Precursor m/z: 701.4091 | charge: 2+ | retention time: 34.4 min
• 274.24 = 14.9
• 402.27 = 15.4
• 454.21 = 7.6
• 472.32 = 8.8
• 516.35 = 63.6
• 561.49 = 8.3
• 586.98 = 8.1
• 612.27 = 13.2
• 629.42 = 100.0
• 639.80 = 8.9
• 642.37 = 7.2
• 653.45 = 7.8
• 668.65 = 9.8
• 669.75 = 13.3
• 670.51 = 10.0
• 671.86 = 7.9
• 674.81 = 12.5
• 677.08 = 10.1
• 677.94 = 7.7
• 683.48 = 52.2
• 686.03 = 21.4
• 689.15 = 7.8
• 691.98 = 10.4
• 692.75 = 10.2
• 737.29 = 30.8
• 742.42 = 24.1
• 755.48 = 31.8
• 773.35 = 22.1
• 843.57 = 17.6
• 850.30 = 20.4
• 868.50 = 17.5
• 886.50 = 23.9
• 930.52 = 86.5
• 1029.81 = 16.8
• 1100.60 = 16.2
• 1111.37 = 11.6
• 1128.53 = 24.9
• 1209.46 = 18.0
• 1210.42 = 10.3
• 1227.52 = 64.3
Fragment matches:
mz,ion
629.42,y5
930.52,y8
1227.52,b12
516.35,y4
755.48,b8-H2O
1128.53,b11
742.42,y6
886.50,b9
773.35,b8
843.57,y7
868.50,b9-H2O
1029.81,y9
1100.60,y10
402.27,y3
274.24,y2 or a3
612.27,y5-NH3
472.32,b5
454.21,b5-H2O
642.37,b7-H2O
Proposed sequence: TSIAVSTIINQVR
Confidence in the match: 99%
Modifications: none
Elemental formula: C60H108N18O20
Mass error: +3.5 ppm
Explained intensity: 66%
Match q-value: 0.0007
Source protein: ATP synthase subunit alpha, mitochondrial (Tb427.07.7420, Q9GS23)
Location: 213-225
Taxon: Trypanosoma brucei

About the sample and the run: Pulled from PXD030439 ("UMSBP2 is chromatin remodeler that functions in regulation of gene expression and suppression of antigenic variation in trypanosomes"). Sample from Trypanosoma brucei. Experimental condition: material: cell lysate; treatment: affinity pull-down with TbUMSBP2 bait; extract: high-salt eluate, SDS-PAGE gel band, tryptic digest. The digest was prepared with trypsin. Recorded with CID fragmentation (instrument: LTQ Orbitrap). The fragment scans are low resolution (about ±0.5 m/z).